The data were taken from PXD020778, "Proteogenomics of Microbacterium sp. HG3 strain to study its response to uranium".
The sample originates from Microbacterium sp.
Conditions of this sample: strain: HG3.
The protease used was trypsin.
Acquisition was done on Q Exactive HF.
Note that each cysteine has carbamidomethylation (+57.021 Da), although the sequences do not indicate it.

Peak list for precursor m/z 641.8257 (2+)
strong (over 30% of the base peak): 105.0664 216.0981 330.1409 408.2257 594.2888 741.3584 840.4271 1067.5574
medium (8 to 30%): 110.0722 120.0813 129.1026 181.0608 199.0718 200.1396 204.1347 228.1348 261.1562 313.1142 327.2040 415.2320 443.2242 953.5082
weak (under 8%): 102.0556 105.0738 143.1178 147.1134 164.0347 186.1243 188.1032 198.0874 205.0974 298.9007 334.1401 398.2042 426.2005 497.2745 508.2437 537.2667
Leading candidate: SQNLVFGEFGGK [high]
Elemental formula: C58H87N15O18
Monoisotopic mass: 1281.6354 Da
Intensity explained: 83%
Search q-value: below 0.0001
Neutral mass: 1281.637 Da
Order not fixed by the main ion series: S1-Q2
Peak annotations: [(102.0556, "immonium E"), (120.0813, "immonium F"), (129.1026, "y1-H2O"), (147.1134, "y1"), (186.1243, "y2-H2O"), (188.1032, "a2"), (198.0874, "b2-H2O"), (199.0718, "b2-NH3"), (200.1396, "internal NL-CO"), (204.1347, "y2"), (205.0974, "internal FG"), (216.0981, "b2"), (228.1348, "internal NL"), (261.1562, "y3"), (313.1142, "b3-NH3"), (327.2040, "internal NLV"), (330.1409, "b3"), (334.1401, "internal FGE"), (408.2257, "y4"), (415.2320, "a4"), (426.2005, "b4-NH3"), (443.2242, "b4"), (537.2667, "y5"), (594.2888, "y6"), (741.3584, "y7"), (840.4271, "y8"), (953.5082, "y9"), (1067.5574, "y10")]